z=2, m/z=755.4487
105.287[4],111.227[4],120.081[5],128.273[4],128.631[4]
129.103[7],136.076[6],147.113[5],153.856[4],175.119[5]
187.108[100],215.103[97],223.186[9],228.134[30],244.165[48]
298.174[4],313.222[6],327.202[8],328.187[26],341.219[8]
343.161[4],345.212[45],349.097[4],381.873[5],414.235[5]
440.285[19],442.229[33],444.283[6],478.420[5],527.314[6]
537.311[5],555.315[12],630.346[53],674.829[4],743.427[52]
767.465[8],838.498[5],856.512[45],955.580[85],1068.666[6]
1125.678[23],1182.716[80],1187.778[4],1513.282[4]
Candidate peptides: {"DVLGGIVLLGEVTPK": 0.99}
PTMs: none | Molecular formula: C69H120N16O21 | Calculated mass: 1508.8814 Da | Intensity explained: 88% | Bonds covered: 12 of 14 | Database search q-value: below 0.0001 | From protein: Aspartokinase (thrA, A0A060HPC4) | Protein positions: 105-119 | Species: Nitrososphaera viennensis | Order not shown by the fragments: D1-V2, G10-E11
Matched peaks:
105.287[4] ?,111.227[4] ?,120.081[5] ?,128.273[4] ?,128.631[4] ?
129.103[7] y1-H2O,136.076[6] ?,147.113[5] y1,153.856[4] ?,175.119[5] ?
187.108[100] a2,215.103[97] b2,223.186[9] ?,228.134[30] internal LGG,244.165[48] y2
298.174[4] internal VTP,313.222[6] ?,327.202[8] y3-H2O,328.187[26] b3,341.219[8] internal LGGI
343.161[4] ?,345.212[45] y3,349.097[4] ?,381.873[5] ?,414.235[5] a5
440.285[19] ?,442.229[33] b5,444.283[6] y4,478.420[5] ?,527.314[6] a6
537.311[5] ?,555.315[12] b6,630.346[53] y6,674.829[4] ?,743.427[52] y7
767.465[8] b8,838.498[5] y8-H2O,856.512[45] y8,955.580[85] y9,1068.666[6] y10
1125.678[23] y11,1182.716[80] y12,1187.778[4] ?,1513.282[4] ?

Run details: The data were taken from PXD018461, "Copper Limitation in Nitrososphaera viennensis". Material from Nitrososphaera viennensis EN76 was analysed. The sample: strain: EN76; material: cells; treatment: copper limitation (TETA chelator); time: 13 days; extract: TRIzol protein extract. The digest was prepared with trypsin. Note that the instrument was Q Exactive Plus. Fragments with a clear isotope pattern were recalculated as singly charged ions.